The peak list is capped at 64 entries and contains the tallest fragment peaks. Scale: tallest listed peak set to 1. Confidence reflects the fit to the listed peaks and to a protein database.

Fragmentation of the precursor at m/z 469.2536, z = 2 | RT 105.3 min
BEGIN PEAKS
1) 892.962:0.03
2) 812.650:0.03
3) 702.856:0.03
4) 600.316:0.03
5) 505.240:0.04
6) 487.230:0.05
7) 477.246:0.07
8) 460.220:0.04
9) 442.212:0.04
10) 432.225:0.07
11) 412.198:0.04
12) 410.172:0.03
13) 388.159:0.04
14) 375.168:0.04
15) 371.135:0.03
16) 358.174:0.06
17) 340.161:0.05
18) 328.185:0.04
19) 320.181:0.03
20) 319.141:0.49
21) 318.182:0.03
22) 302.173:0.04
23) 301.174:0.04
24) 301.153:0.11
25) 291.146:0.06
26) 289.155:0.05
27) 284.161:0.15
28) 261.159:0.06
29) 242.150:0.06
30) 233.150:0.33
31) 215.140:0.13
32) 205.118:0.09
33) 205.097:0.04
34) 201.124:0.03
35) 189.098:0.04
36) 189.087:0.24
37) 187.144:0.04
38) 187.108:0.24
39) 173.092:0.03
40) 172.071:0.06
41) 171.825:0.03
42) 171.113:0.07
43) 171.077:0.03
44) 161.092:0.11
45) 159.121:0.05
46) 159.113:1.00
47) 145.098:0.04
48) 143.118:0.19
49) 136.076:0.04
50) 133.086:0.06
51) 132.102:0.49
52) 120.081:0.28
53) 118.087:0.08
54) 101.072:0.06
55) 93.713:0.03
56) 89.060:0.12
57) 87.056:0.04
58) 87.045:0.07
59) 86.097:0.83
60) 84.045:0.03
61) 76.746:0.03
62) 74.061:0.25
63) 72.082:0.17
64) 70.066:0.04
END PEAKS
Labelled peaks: 132.10 -> y1, 233.15 -> y2, 320.18 -> y3, 187.11 -> b2, 301.15 -> b3, 358.17 -> b4, 505.24 -> b5, 215.14 -> y2-H2O, 302.17 -> y3-H2O, 340.16 -> b4-H2O, 487.23 -> b5-H2O, 600.32 -> b6-H2O, 159.11 -> a2, 477.25 -> a5, 161.09 -> internal ST-CO, 171.08 -> internal ST-H2O, 172.07 -> internal NG, 189.09 -> internal ST, 201.12 -> internal IS, 205.10 -> internal GF, 261.16 -> internal FI, 318.18 -> internal GFI, 319.14 -> internal NGF, 432.23 -> internal NGFI, 72.08 -> imm V, 74.06 -> imm T, 86.10 -> imm L/I, 87.06 -> imm N, 120.08 -> imm F
Top hit: SVNGFISTL (99%)
Mods: none | Elemental formula: C42H68N10O14 | Precursor mass error: +1.1 ppm | Matched intensity: 74% | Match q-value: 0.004 | Neutral mass: 936.493 Da

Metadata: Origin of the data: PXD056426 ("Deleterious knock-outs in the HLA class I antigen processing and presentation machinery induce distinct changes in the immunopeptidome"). The sample originates from Homo sapiens. The sample: strain: HAP1; material: cultured cells; extract: HLA class I immunopeptides (W6/32 immunoprecipitation). Sample preparation did not include digestion with a protease. Instrument used: Q Exactive HF. Fragmentation used: HCD.